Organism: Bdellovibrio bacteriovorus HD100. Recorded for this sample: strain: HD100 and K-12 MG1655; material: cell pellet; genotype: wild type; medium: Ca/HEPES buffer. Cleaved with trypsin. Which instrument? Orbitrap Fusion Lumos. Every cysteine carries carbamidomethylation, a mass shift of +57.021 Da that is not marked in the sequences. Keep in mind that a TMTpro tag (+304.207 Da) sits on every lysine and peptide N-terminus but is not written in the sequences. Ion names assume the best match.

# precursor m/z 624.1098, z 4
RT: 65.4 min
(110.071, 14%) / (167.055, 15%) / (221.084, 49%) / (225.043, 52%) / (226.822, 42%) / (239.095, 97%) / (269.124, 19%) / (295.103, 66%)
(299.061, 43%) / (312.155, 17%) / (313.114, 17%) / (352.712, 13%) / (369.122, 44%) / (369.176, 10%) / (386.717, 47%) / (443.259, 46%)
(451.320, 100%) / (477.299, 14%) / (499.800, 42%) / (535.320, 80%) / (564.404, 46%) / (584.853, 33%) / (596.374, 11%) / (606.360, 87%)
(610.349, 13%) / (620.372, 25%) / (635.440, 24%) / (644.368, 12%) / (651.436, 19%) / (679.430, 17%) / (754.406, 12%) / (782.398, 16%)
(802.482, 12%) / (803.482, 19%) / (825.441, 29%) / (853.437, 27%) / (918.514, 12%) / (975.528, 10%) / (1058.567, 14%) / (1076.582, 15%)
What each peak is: y1 = 451.320 | y2 = 564.404 | y3 = 635.440 | b3 = 644.368 | b4 2+ = 386.717 | b5 2+ = 443.259 | b6 2+ = 499.800 | b7 2+ = 535.320 | b8 2+ = 584.853 | b9 2+ = 620.372 | H immonium = 110.071
Putative peptide: TTHQLLAVASSTGGTEALK, probability 0.65; else TTHQLIAVASSTGGTEALK, probability 0.35
The sequence fits with Ile and with Leu.